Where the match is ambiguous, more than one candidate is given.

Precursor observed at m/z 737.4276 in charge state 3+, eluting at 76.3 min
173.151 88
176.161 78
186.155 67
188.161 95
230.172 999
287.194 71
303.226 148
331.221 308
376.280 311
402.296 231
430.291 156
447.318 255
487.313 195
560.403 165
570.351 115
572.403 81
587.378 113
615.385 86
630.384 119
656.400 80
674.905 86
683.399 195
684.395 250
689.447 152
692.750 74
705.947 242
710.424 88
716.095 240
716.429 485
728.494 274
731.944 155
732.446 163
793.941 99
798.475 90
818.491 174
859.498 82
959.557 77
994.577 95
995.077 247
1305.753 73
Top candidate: [+229.1629]-TVGM[+15.9949]NPW[+3.9949]K[+229.1629]EEIAK[+229.1629] (highly likely, 85%); none of these (less likely, 15%)
Mods: a TMT 6/10/11-plex tag on the N-terminus, oxidation on M4, oxidation to kynurenine on W7, a TMT 6/10/11-plex tag on K8 and a TMT 6/10/11-plex tag on K13
Calculated mass: 2209.2385 Da
Precursor error: +10.1 ppm
Explained intensity: 65%
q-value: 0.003
Protein match: Malate dehydrogenase (Oxaloacetate-decarboxylating) (NADP(+)) (Dhaf_3085, B8G047)
Protein positions: 231-243
Species: Desulfitobacterium hafniense
Neutral mass: 2209.261 Da
Fragment annotation:
376.28	y_1
447.32	y_2
560.40	y_3
689.45	y_4
818.49	y_5
731.94	y_8^2
331.22	b_1
430.29	b_2
487.31	b_3
674.91	y_7-NH3^2
570.35	b_4-CH4SO
684.40	b_5-CH4SO
303.23	a_1
402.30	a_2
716.10	precursor-CH4SO^3
230.17	tag ion
716.43	precursor-CH4SO^3 13C
732.45	y_8^2 13C

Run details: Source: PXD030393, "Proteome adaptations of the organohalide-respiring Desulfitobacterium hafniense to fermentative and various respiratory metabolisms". organism=Desulfitobacterium hafniense DCB-2. Sample details: strain: DCB-2; material: cells; extract: OFF-Gel peptide fraction; fraction: 07. Digest: trypsin. Acquired on Orbitrap Fusion Lumos with HCD.